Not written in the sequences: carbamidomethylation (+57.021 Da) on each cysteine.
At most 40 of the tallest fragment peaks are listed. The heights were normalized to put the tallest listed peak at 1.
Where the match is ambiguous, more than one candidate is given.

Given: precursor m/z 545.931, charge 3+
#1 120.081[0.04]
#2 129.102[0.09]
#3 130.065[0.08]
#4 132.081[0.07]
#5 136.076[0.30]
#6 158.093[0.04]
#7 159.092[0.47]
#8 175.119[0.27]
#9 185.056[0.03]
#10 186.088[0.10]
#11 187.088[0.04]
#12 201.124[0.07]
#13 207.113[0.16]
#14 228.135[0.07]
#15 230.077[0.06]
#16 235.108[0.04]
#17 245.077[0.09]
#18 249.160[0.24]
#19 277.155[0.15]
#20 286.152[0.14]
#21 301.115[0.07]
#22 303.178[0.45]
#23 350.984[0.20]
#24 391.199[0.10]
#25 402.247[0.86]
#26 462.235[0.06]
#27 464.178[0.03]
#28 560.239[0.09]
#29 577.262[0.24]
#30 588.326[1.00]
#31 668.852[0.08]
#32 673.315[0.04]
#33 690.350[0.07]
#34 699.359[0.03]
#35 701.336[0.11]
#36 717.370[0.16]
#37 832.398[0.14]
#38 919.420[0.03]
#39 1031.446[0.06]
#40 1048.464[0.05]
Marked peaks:
136.076	imm Y
158.093	y1-NH3
159.092	imm W
175.119	y1
186.088	int(NA)
228.135	int(LN)
230.077	int(ND)
245.077	int(DE)
249.160	a2
277.155	b2
286.152	y2-NH3
301.115	int(NAD)
303.178	y2
391.199	b3
402.247	y3
462.235	b4
464.178	int(YNAD)
560.239	b5-NH3
577.262	b5
588.326	y4
673.315	b6-NH3
690.350	b6
699.359	y5-H2O
717.370	y5
832.398	y6
919.420	b8
1048.464	b9
Peptide: IYNADLNDEWVQR (very strong, 99%)
Monoisotopic mass: 1634.7689 Da | Neutral mass: 1634.771 Da | Stretches of unproven order: I1-Y2

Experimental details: The specimen is from Homo sapiens. The experiment used HCD for fragmentation.